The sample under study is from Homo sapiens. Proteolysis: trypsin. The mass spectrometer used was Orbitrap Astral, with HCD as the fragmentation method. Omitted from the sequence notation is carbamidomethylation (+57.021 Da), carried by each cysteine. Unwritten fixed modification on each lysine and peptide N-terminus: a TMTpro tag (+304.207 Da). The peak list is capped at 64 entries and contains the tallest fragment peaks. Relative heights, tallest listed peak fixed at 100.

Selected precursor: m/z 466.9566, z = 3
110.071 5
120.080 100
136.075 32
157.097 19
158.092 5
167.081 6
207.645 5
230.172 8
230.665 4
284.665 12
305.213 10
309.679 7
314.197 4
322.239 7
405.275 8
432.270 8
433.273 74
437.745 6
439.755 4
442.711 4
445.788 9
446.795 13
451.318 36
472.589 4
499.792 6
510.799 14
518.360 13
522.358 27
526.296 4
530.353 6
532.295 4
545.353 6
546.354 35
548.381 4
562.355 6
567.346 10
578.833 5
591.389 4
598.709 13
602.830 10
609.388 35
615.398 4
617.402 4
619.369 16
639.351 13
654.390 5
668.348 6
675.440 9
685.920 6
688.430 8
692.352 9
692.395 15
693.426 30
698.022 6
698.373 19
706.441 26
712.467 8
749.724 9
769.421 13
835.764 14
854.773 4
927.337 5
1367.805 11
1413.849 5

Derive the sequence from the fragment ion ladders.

The precursor's neutral mass is 1397.848 Da, given m/z 466.9566 and charge 3+.

Reading from the C-terminal end, the y series starts at water plus a proton (19.018):
y1 451.318: +432.300 = K(+304.21)
y2 522.358: +71.040 = A
y3 609.388: +87.030 = S
y4 706.441: +97.053 = P
From the final y ion to the whole peptide (MH+): 692.41 = a gap of unknown composition

b series, reading in from the N-terminus, initial value a proton (1.007):
b1 433.273: +432.266 = Q with the terminal +304.21
b2 546.354: +113.081 = L/I
b3 693.426: +147.072 = F

Match = QIFPSAK, mass (calc.) = 1397.853 Da. The ladders do not distinguish L from I.

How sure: firm, 99%
Fragment matches: 120.080 is Imm-F, 305.213 is whole tag, 405.275 is a(1), 433.273 is b(1), 451.318 is y(1), 518.360 is a(2), 522.358 is y(2), 546.354 is b(2), 609.388 is y(3), 688.430 is y(4)-18, 693.426 is b(3), 706.441 is y(4)